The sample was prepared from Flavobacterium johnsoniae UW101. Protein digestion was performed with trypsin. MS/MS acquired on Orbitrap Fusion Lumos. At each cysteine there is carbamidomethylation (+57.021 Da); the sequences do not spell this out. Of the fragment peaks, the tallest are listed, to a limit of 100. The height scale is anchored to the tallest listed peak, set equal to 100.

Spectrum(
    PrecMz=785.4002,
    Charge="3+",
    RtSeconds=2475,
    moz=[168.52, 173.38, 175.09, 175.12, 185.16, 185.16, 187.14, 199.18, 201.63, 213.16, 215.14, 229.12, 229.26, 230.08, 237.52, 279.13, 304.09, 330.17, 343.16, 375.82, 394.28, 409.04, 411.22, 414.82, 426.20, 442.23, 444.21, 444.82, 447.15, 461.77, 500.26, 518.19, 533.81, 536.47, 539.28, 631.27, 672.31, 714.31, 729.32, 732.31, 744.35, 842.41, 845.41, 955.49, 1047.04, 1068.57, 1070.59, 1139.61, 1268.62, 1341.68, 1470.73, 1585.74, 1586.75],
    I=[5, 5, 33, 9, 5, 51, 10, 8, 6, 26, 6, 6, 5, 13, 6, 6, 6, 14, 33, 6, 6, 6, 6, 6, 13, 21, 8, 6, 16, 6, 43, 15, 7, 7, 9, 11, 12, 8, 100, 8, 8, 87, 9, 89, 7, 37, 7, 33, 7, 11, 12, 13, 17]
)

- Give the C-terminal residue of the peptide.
  Arginine, R.

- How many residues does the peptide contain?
  21 amino acid residues.

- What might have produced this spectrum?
  VLNDITIDEW(ox)AIIIGGDSHTR [90%]

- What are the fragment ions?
  y1 = 175.12, a2 = 185.16, internal IT-CO = 187.14, b2 = 213.16, internal IT = 215.14, internal DI = 229.12, internal ND = 230.08, internal DIT = 330.17, internal LND = 343.16, b4 = 442.23, internal NDIT = 444.21, internal DEW(ox) = 447.15, y4 = 500.26, internal DEW(ox)A = 518.19, y6 = 672.31, y7 = 729.32, y8 = 842.41, y9 = 955.49, y10 = 1068.57, y11 = 1139.61, y12 = 1341.68, y13 = 1470.73, y14 = 1585.74, y14 13C = 1586.75